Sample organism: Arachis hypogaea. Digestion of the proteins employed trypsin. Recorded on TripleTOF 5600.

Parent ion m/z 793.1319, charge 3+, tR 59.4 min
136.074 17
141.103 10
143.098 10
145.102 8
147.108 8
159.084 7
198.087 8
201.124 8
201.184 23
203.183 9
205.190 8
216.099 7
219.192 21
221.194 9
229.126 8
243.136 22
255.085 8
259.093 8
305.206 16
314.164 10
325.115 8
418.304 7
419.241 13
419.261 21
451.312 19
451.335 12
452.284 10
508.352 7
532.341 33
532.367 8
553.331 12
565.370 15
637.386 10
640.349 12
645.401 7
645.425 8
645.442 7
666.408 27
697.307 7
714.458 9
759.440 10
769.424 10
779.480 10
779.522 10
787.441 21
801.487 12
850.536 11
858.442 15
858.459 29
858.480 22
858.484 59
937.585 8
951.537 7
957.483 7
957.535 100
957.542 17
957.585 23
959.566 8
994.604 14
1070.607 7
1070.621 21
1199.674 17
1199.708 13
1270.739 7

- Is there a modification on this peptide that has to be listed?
  Yes. To report: an iTRAQ 8-plex tag on the N-terminus and an iTRAQ 8-plex tag on K17.

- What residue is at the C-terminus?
  K (lysine).

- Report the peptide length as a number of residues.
  The peptide has 17 residues.

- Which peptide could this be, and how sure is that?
  (+304.21)-FTSFAVIEALGSALTNK(+304.21), almost certain, 99%

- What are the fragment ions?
  198.087 (internal GSA-H2O), 216.099 (internal GSA), 451.312 (y(1)), 452.284 (b(1)), 553.331 (b(2)), 565.370 (y(2)), 640.349 (b(3)), 666.408 (y(3)), 759.440 (a(4)), 769.424 (b(4)-H2O), 779.480 (y(4)), 787.441 (b(4)), 850.536 (y(5)), 858.459 (b(5)), 957.535 (b(6)), 1070.621 (b(7)), 1199.674 (b(8))

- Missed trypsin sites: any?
  None were missed.